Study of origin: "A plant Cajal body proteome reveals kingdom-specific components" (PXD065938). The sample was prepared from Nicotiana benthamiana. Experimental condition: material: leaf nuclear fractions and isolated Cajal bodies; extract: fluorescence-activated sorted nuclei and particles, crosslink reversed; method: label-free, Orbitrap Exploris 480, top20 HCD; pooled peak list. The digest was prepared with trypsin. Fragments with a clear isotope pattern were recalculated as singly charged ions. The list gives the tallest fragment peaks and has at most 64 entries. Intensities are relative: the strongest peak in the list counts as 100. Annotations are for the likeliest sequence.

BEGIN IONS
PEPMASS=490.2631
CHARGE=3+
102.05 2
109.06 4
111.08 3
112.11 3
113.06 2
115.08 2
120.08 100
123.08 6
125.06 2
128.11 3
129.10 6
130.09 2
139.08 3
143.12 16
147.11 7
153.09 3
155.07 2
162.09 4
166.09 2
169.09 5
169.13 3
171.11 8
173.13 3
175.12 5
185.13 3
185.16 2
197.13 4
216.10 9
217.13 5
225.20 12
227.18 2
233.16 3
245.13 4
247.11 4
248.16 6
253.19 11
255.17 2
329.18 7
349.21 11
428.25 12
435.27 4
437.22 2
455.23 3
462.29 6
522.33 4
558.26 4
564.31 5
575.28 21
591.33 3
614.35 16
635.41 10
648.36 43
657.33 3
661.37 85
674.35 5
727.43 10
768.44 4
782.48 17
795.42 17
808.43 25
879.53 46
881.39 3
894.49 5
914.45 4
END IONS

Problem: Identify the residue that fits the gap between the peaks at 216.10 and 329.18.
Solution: The gap comes to 113.08. The residue that fits is leucine or isoleucine (L/I), residue mass 113.08.

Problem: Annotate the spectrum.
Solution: y1 at 147.11 | y2 at 248.16 | y3 at 349.21 | y4 at 462.29 | y5 at 591.33 | y6 at 648.36 | y7 at 795.42 | y8 at 894.49 | b2 at 216.10 | b3 at 329.18 | b4 at 428.25 | b5 at 575.28 | b6 at 674.35 | y1-H2O at 129.10 | y1-NH3 at 130.09 | b5-NH3 at 558.26 | b6-NH3 at 657.33 | internal-VM(+15.99) at 247.11 | imm. E at 102.05 | imm. F at 120.08

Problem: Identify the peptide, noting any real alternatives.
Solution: TNLVM(+15.99)VFGEITTK
ID confidence: secure, 99%
Next best: none in contention

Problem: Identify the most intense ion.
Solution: The peak at m/z 120.08 comes from imm. F, that is, the immonium ion of phenylalanine.

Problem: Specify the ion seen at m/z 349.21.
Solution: m/z 349.21: y3, the last 3 residues (TTK), charge 1+.

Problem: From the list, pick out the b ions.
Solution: b2, b3, b4, b5 and b6.

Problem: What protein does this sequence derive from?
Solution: S-adenosylmethionine synthase (LOC104242281, A0A1U7Y8N5, Nicotiana sylvestris), residues 48 to 60 (not unique: other genes encoding it, 9).